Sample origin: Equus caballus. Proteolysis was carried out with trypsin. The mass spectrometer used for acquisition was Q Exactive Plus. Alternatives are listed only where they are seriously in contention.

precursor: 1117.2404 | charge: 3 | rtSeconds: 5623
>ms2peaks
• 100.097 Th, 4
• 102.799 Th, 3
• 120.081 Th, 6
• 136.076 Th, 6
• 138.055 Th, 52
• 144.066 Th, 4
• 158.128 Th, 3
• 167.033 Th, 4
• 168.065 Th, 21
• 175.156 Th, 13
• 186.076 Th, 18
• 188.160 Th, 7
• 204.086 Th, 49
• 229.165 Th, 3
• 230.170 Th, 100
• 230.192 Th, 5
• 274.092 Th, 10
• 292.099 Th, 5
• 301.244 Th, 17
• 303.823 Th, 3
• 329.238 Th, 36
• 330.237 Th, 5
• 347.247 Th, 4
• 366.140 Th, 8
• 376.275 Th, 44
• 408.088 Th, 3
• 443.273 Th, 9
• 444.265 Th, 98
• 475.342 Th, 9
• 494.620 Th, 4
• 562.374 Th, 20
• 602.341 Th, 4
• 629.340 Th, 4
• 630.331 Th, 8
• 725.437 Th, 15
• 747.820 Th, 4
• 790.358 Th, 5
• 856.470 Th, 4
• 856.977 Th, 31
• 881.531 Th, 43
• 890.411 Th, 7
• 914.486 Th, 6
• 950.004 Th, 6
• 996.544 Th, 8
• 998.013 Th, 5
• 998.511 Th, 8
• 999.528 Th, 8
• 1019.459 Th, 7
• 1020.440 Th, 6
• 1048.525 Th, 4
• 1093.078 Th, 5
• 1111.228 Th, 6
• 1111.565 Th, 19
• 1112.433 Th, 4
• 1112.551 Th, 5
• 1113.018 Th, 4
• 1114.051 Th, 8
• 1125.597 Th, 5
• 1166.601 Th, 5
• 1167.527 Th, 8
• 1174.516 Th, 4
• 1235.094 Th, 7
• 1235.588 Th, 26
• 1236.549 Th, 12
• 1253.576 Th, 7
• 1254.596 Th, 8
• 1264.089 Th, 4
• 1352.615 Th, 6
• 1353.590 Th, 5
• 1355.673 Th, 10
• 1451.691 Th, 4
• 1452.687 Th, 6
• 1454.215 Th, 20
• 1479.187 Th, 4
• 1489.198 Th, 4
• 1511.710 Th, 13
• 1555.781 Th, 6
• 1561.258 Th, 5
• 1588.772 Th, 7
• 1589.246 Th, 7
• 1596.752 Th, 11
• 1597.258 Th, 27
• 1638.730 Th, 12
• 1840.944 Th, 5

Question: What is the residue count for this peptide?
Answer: Residue count: 24.

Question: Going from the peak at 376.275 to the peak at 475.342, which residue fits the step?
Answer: With a residue mass of 99.068, valine (V) matches the gap of 99.067.

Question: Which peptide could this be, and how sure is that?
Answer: (+229.16)-VNGEC(+57.02)TEFSVVADK(+229.16)TEEDGVYSVK(+229.16), firm

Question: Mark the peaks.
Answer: whole tag 230.170, y1 376.275, y6 881.531, b1 329.238, y11 2+ 856.977, y3 562.374, y22 2+ 1454.215, prec-NH3 3+ 1111.565, a1 301.244, y4 725.437, b9-NH3 1236.549, y10 1355.673, y2 475.342, b14 2+ isotope 998.511, y7 996.544, b19-H2O 2+ 1254.596, y14 2+ 999.528, b6 890.411, b18 2+ 1235.094, b7 1019.459, b9 1253.576, b11 isotope 1452.687, immonium F 120.081, y13 2+ 950.004, immonium Y 136.076, y12 2+ 914.486, b10 1352.615, prec-H2O 3+ 1111.228, b14 2+ 998.013, y8 1125.597, b23-NH3 2+ 1479.187, b15 2+ 1048.525, b11 1451.691, b4 629.340